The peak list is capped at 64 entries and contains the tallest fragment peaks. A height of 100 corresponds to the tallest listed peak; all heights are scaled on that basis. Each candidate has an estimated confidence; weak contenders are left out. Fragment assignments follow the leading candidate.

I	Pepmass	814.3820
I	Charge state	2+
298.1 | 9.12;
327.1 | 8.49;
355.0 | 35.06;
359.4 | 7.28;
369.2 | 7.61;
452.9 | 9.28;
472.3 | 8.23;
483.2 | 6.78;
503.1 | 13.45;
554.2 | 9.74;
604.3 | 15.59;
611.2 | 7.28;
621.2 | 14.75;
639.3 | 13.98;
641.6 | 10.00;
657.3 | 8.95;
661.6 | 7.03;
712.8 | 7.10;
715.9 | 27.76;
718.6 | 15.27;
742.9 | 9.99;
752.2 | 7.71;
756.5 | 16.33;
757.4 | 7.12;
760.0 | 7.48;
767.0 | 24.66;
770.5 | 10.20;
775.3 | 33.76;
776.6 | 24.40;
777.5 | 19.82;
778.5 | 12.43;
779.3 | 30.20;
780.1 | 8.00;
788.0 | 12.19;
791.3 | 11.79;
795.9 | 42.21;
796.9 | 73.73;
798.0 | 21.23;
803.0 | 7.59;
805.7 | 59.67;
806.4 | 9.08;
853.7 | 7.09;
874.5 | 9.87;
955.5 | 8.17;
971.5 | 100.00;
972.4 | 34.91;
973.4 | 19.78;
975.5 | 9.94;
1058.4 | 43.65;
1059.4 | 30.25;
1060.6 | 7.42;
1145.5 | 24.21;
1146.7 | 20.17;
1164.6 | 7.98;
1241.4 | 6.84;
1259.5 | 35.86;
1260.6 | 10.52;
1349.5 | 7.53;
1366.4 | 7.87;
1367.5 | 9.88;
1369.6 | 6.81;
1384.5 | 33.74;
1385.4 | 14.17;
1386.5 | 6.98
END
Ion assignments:
  604.3 y6
  775.3 y8
  874.5 y9
  971.5 y10
  1058.4 y11
  1145.5 y12
  1259.5 y13
  779.3 y16++
  369.2 b4
  483.2 b5
  657.3 b7
  1384.5 b15
  1241.4 y13-H2O
  639.3 b7-H2O
  1366.4 b15-H2O
  1367.5 b15-NH3
  805.7 precursor-H2O++
  972.4 y10 M+1
  1059.4 y11 M+1
  1146.7 y12 M+1
  1260.6 y13 M+1
  1385.4 b15 M+1
Proposed peptide: APAENSSPVGNGSSEPK (99%)
Mods: none
Formula: C66H106N20O28
Backbone bonds with an ion: 9 of 16
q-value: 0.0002
From protein: Aldehyde dehydrogenase domain-containing protein (KP509_24G037400, A0A8T2RTV5)
Protein positions: 2-18
Observed mass: 1626.749 Da

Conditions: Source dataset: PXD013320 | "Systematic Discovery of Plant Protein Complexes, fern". The sample analysed here came from Ceratopteris richardii. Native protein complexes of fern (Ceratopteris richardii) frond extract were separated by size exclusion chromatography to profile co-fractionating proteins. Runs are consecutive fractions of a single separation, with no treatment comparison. Conditions of this sample: run type: fraction series; material: frond extract; extract: native extract, size exclusion chromatography. The digest was prepared with trypsin. Note that the instrument was Orbitrap Fusion. Low-resolution MS/MS; allow 0.5 m/z on fragment masses.